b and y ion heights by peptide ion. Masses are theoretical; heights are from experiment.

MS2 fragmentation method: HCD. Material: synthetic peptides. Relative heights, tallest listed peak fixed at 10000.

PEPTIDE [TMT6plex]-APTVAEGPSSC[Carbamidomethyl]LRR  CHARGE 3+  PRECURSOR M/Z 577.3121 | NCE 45
x 175.119 | intensity 7998 | id y1
x 222.656 | intensity 200 | id y3^2
x 301.207 | intensity 9702 | id b1
x 302.671 | intensity 100 | id y4^2
x 331.220 | intensity 400 | id y2
x 346.187 | intensity 300 | id y5^2
x 389.703 | intensity 200 | id y6^2
x 398.260 | intensity 900 | id b2
x 438.229 | intensity 1000 | id y7^2
x 444.304 | intensity 200 | id y3
x 466.740 | intensity 2900 | id y8^2
x 499.308 | intensity 10000 | id b3
x 531.261 | intensity 300 | id y9^2
x 566.780 | intensity 500 | id y10^2
x 598.376 | intensity 6802 | id b4
x 616.314 | intensity 300 | id y11^2
x 666.838 | intensity 400 | id y12^2
x 669.413 | intensity 3701 | id b5
x 691.367 | intensity 300 | id y5
x 715.364 | intensity 1200 | id y13^2
x 778.399 | intensity 600 | id y6
x 798.456 | intensity 1200 | id b6
x 855.477 | intensity 1000 | id b7
x 875.452 | intensity 400 | id y7
x 932.473 | intensity 700 | id y8
x 1061.516 | intensity 200 | id y9
x 1132.553 | intensity 300 | id y10
x 1231.621 | intensity 100 | id y11

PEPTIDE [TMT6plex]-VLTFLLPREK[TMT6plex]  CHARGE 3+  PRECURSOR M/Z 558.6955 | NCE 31
x 329.239 | intensity 2800 | id b1
x 376.276 | intensity 1400 | id y1
x 379.740 | intensity 2200 | id y4^2
x 436.282 | intensity 900 | id y5^2
x 442.323 | intensity 1300 | id b2
x 492.824 | intensity 300 | id y6^2
x 505.318 | intensity 1899 | id y2
x 543.370 | intensity 1700 | id b3
x 566.358 | intensity 800 | id y7^2
x 585.384 | intensity 1100 | id b8^2
x 616.882 | intensity 2000 | id y8^2
x 649.905 | intensity 700 | id b9^2
x 673.424 | intensity 6899 | id y9^2
x 690.439 | intensity 5000 | id b4
x 758.472 | intensity 10000 | id y4
x 803.523 | intensity 7202 | id b5
x 871.556 | intensity 400 | id y5
x 916.607 | intensity 3101 | id b6

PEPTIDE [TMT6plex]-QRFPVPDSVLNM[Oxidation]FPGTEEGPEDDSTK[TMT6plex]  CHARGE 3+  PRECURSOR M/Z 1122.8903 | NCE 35
x 120.081 | intensity 700 | id imm F
x 257.669 | intensity 200 | id b2^2
x 358.229 | intensity 700 | id b1
x 376.276 | intensity 3799 | id y1
x 379.729 | intensity 300 | id b4^2
x 429.263 | intensity 1200 | id b5^2
x 477.323 | intensity 2000 | id y2
x 510.756 | intensity 600 | id y7^2
x 514.330 | intensity 1100 | id b2
x 535.303 | intensity 6401 | id b7^2
x 539.267 | intensity 200 | id y8^2
x 564.355 | intensity 7402 | id y3
x 578.819 | intensity 2100 | id b8^2
x 603.788 | intensity 100 | id y9^2
x 628.353 | intensity 3701 | id b9^2
x 661.398 | intensity 1100 | id b3
x 679.382 | intensity 4900 | id y4
x 684.896 | intensity 3601 | id b10^2
x 741.917 | intensity 10000 | id b11^2
x 758.451 | intensity 200 | id b4
x 794.409 | intensity 2900 | id y5
x 795.870 | intensity 2200 | id y13^2
x 815.435 | intensity 2800 | id b12^2
x 857.519 | intensity 4600 | id b5
x 869.404 | intensity 500 | id y14^2
x 888.969 | intensity 900 | id b13^2
x 923.452 | intensity 1000 | id y6
x 1020.505 | intensity 4199 | id y7
x 1069.599 | intensity 3899 | id b7
x 1077.526 | intensity 6899 | id y8
x 1145.572 | intensity 200 | id b18^2
x 1156.631 | intensity 1000 | id b8
x 1206.569 | intensity 2600 | id y9
x 1255.700 | intensity 1500 | id b9
x 1335.611 | intensity 1400 | id y10
x 1368.784 | intensity 1300 | id b10
x 1436.659 | intensity 1000 | id y11
x 1482.827 | intensity 1400 | id b11
x 1493.680 | intensity 1400 | id y12
x 1590.733 | intensity 4600 | id y13
x 1629.862 | intensity 200 | id b12
x 1776.930 | intensity 200 | id b13